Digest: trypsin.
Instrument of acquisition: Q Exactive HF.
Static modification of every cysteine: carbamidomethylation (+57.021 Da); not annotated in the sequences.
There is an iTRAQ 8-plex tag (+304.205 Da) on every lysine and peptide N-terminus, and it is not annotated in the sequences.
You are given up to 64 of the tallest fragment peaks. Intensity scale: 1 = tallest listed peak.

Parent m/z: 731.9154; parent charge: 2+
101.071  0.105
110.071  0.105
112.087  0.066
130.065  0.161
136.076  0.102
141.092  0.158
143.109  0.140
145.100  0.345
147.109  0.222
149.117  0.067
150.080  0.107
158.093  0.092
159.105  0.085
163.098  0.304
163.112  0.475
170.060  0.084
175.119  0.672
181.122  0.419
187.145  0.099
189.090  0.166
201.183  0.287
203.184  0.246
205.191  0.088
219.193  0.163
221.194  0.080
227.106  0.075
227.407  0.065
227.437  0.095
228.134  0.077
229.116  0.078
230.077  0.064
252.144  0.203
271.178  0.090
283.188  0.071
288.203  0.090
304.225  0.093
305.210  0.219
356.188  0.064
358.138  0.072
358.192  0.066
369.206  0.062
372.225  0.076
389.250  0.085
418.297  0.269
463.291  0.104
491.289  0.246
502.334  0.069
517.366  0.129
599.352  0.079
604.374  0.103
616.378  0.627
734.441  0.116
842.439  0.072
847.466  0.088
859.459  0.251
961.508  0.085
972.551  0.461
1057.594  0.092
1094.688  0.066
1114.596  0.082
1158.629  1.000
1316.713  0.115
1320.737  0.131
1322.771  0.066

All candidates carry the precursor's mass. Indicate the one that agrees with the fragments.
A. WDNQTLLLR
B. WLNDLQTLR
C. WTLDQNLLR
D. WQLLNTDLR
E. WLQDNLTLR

WLQDNLTLR, labeled E. b and y ions matched in the spectrum: 4 for A, 7 for B, 4 for C, 4 for D and 11 for E.

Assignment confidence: firm
Annotated peaks: {"y1+": 175.119, "y2+": 288.203, "y3+": 389.250, "y4+": 502.334, "y5+": 616.378, "y7+": 859.459, "y8+": 972.551, "b1+": 491.289, "b2+": 604.374, "b4+": 847.466, "b5+": 961.508, "y1-NH3+": 158.093, "y2-NH3+": 271.178, "y3-NH3+": 372.225, "y5-NH3+": 599.352, "y7-NH3+": 842.439, "b7-NH3+": 1158.629, "a1+": 463.291, "int(QDN)": 358.138, "imm. Q": 101.071, "imm. R-NH3": 112.087, "whole tag": 305.210}